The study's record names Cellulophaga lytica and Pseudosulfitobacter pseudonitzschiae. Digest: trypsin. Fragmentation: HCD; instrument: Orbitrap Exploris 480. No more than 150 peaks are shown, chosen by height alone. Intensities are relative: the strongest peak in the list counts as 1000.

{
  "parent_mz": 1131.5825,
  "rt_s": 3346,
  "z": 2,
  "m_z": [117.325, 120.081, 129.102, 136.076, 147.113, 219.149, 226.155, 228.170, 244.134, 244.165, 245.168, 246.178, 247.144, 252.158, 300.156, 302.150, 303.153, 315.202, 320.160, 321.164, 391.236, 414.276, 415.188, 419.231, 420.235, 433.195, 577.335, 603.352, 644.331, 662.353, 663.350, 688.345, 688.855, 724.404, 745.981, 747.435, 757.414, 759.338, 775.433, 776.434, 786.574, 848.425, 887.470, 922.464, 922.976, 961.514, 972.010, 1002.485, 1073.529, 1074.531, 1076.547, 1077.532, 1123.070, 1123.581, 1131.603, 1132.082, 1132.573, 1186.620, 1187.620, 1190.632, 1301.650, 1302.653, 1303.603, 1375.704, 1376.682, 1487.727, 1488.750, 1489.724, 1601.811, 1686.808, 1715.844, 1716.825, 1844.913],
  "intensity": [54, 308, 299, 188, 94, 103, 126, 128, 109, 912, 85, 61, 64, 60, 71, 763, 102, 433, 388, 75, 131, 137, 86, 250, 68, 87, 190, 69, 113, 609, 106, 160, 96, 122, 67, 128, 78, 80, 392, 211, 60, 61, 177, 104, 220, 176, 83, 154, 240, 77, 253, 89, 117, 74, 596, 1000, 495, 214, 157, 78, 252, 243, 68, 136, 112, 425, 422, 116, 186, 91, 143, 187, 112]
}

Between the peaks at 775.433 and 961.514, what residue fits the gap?
Gap: 186.081 | Match: tryptophan (W) | Residue mass: 186.079

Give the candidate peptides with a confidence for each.
1. ATFVKDIWDLADYFYVAPK, probability 0.99

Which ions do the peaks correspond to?
Imm-F 120.081
y1-H2O 129.102
Imm-Y 136.076
y1 147.113
FV-CO internal 219.149
y2-H2O 226.155
VK internal 228.170
y2 244.165
y2 isotope 245.168
FV internal 247.144
DLA internal 300.156
b3-H2O 302.150
b3-H2O isotope 303.153
y3 315.202
b3 320.160
b3 isotope 321.164
a4 391.236
y4 414.276
b4 419.231
b4 isotope 420.235
y5 577.335
b6-H2O 644.331
b6 662.353
b6 isotope 663.350
b12(2+) 688.345
y6 724.404
b7-H2O 757.414
b7 775.433
b7 isotope 776.434
y7 887.470
y15(2+) 922.464
b8 961.514
y16(2+) 972.010
y8 1002.485
y9 1073.529
y9 isotope 1074.531
b9 1076.547
parent-NH3(2+) 1123.070
parent-NH3(2+) isotope 1123.581
y10 1186.620
y10 isotope 1187.620
y11 1301.650
y11 isotope 1302.653
b12 1375.704
y12 1487.727
y14 1715.844

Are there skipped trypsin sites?
1 left uncut: after K5.

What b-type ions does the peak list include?
b3, b4, b6, b7, b8, b9 and b12.

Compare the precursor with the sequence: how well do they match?
Calculated m/z: 1131.5777; error: +4.2 ppm.

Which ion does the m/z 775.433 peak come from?
m/z 775.433 is identified as b7, representing the first 7 residues (ATFVKDI), charge 1+.